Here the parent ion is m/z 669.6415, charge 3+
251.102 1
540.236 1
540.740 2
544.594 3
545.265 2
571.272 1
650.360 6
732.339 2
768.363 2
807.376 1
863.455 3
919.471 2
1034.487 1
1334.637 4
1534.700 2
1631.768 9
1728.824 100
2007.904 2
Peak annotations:
| m/z | ion |
|---|---|
| 251.102 | a2 |
| 544.594 | y16(3+) |
| 650.360 | y6 |
| 732.339 | y14(2+) |
| 807.376 | y16-H2O(2+) |
| 919.471 | y9 |
| 1034.487 | y10 |
| 1334.637 | y13 |
| 1534.700 | y15 |
| 1631.768 | y16 |
| 1728.824 | y17 |
Sequence: YDPPAEGDKDGPN[Deamidated]GGYVVR
Estimated probability: 0.85
PTMs: deamidation on N13 | Formula: C87H127N23O32 | Monoisotopic mass: 2005.9017 Da | Species: Caulobacter vibrioides | Neutral mass: 2005.903 Da | Order not fixed by the main ion series: Y1-D2, G7-K9, G11-N13, G14-R19

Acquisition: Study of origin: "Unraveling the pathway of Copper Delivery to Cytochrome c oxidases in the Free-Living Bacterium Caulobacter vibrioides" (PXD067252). The sample was prepared from Caulobacter vibrioides NA1000. Experimental condition: strain: NA1000; material: whole cells. Cleavage enzyme: trypsin. What were the spectra measured on? timsTOF Pro.